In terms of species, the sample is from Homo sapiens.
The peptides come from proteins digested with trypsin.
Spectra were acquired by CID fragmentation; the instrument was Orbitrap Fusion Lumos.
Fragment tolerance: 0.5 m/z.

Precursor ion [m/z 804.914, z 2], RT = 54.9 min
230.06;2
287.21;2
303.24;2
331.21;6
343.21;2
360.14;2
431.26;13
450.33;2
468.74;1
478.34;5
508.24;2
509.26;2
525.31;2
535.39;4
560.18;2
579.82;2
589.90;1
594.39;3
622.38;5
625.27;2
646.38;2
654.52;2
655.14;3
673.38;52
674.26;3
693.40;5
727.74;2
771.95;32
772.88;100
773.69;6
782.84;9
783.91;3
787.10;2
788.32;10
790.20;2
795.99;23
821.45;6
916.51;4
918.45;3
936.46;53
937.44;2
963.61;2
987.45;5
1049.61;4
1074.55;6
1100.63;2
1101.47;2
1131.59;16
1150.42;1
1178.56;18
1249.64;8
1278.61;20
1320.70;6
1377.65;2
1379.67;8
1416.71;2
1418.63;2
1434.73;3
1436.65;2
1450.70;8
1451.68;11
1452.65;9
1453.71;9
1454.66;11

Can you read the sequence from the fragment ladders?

The precursor at m/z 804.914, charge 2+, has a neutral mass of 1607.813 Da.

Stepping through the y ions from the C-terminus, beginning from water plus a proton (19.018):
y? 431.26: +412.24 = a stretch that the mass alone does not identify
y? 560.18: +128.92 = E
y? 673.38: +113.20 = L/I
y? 788.32: +114.94 = D
y? 916.51: +128.19 = Q
y? 987.45: +70.94 = A
y? 1074.55: +87.10 = S
y? 1131.59: +57.04 = G
y? 1278.61: +147.02 = F
Interval from the last y ion to the full peptide (MH+): 330.21 = T with the terminal +229.16

b ladder, read from the N-terminal end, beginning with a proton (1.007):
b1 331.21: +330.20 = T with the terminal +229.16
b2 478.34: +147.13 = F
b3 535.39: +57.05 = G
b4 622.38: +86.99 = S
b5 693.40: +71.02 = A
b6 821.45: +128.05 = Q
b7 936.46: +115.01 = D
b8 1049.61: +113.15 = L/I
b9 1178.56: +128.95 = E
b10 1249.64: +71.08 = A
b11 1320.70: +71.06 = A
b12 1377.65: +56.95 = G
b13 1434.73: +57.08 = G
Last b ion to whole peptide (MH+, less water): 156.08 = R

For the matched peptide, [TMT6plex]-TFGSAQDLEAAGGR, the calculated mass is 1607.811 Da. The steps do not tell L from I, so the letters chosen there are not shown by the ladders.

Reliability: confident
Fragment annotation: 303.24 is a1 | 331.21 is b1 | 431.26 is y5 | 450.33 is a2 | 478.34 is b2 | 535.39 is b3 | 560.18 is y6 | 594.39 is a4 | 622.38 is b4 | 673.38 is y7 | 674.26 is y7 13C | 693.40 is b5 | 788.32 is y8 | 795.99 is parent-H2O++ | 821.45 is b6 | 916.51 is y9 | 918.45 is b7-H2O | 936.46 is b7 | 937.44 is b7 13C | 987.45 is y10 | 1049.61 is b8 | 1074.55 is y11 | 1131.59 is y12 | 1178.56 is b9 | 1249.64 is b10 | 1278.61 is y13 | 1320.70 is b11 | 1377.65 is b12 | 1416.71 is b13-H2O | 1434.73 is b13